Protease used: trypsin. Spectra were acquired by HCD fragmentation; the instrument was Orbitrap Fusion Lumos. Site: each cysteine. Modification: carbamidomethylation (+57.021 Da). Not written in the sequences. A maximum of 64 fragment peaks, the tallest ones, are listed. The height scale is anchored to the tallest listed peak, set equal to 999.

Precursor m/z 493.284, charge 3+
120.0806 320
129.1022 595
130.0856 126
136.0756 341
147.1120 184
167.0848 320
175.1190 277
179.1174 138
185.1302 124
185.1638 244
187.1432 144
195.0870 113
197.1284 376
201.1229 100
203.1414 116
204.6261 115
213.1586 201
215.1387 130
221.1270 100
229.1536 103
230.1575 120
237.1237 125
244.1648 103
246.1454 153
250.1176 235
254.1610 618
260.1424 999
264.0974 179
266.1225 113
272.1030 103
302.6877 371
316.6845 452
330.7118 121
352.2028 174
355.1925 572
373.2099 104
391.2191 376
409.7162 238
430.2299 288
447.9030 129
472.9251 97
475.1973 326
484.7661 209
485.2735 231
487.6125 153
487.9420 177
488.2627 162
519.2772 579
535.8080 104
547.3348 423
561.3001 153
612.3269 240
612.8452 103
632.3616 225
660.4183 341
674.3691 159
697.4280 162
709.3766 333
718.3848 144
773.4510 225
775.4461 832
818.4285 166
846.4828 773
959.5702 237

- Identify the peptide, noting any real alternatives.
  RPHQIADLFRPK (confidence 99%)

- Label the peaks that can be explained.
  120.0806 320 F immonium
129.1022 595 y1-H2O
130.0856 126 y1-NH3
136.0756 341 ?
147.1120 184 y1
167.0848 320 ?
175.1190 277 ?
179.1174 138 ?
185.1302 124 internal-IA
185.1638 244 ?
187.1432 144 ?
195.0870 113 ?
197.1284 376 ?
201.1229 100 ?
203.1414 116 ?
204.6261 115 ?
213.1586 201 ?
215.1387 130 ?
221.1270 100 ?
229.1536 103 ?
230.1575 120 ?
237.1237 125 ?
244.1648 103 y2
246.1454 153 ?
250.1176 235 ?
254.1610 618 b2
260.1424 999 b4++
264.0974 179 ?
266.1225 113 internal-HQ
272.1030 103 ?
302.6877 371 ?
316.6845 452 b5++
330.7118 121 y5++
352.2028 174 b6++
355.1925 572 ?
373.2099 104 b3-H2O
391.2191 376 b3
409.7162 238 b7++
430.2299 288 ?
447.9030 129 ?
472.9251 97 ?
475.1973 326 ?
484.7661 209 ?
485.2735 231 ?
487.6125 153 parent-NH3+++
487.9420 177 parent-NH3+++ isotope
488.2627 162 ?
519.2772 579 b4
535.8080 104 y9-NH3++
547.3348 423 y4
561.3001 153 ?
612.3269 240 ?
612.8452 103 y10++
632.3616 225 b5
660.4183 341 y5
674.3691 159 ?
697.4280 162 ?
709.3766 333 ?
718.3848 144 ?
773.4510 225 ?
775.4461 832 y6
818.4285 166 b7
846.4828 773 y7
959.5702 237 y8